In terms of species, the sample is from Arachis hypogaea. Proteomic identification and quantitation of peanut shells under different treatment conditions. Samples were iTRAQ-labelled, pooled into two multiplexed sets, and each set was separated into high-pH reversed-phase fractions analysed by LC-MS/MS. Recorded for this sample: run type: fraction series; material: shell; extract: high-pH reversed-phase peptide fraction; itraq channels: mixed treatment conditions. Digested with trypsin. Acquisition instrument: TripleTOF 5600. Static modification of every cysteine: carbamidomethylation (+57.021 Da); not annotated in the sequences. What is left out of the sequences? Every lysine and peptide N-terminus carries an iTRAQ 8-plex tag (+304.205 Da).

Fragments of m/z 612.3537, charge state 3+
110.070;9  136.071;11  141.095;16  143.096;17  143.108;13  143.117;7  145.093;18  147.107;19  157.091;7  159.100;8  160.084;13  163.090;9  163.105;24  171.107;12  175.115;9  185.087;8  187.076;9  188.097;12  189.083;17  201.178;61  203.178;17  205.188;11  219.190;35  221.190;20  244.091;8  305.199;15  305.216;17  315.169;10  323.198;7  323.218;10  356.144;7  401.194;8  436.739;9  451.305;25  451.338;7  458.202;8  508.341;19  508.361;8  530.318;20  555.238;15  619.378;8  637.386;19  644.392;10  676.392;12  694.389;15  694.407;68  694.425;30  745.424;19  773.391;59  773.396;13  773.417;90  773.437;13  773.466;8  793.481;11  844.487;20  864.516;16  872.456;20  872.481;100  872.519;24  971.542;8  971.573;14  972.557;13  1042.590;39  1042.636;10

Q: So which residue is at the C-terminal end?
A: Lysine (K)

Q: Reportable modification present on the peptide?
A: No modification to report.

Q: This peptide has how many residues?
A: 13 residues in total.

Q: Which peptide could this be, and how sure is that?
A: PQGGEVVAVGEGK
Conf.: very high, 99%

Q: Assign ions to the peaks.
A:
872.48	b6
773.42	b5
694.41	y4
1042.59	b8
530.32	b2
844.49	a6
508.34	y2
637.39	y3
305.22	cleaved tag
864.52	y6
676.39	y4-H2O
793.48	y5
619.38	y3-H2O
971.54	b7

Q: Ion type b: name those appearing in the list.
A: b2, b5, b6, b7 and b8.

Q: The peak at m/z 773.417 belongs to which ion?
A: The ion observed at m/z 773.417 is b5. It represents the first 5 residues (PQGGE), charge 1+.

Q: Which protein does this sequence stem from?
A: 20 kDa chaperonin, chloroplastic (Ahy_A03g010753, A0A445DND4), residues 1033 to 1045 (shared; other genes: 1).

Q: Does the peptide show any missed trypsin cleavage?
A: Missed cleavages: none.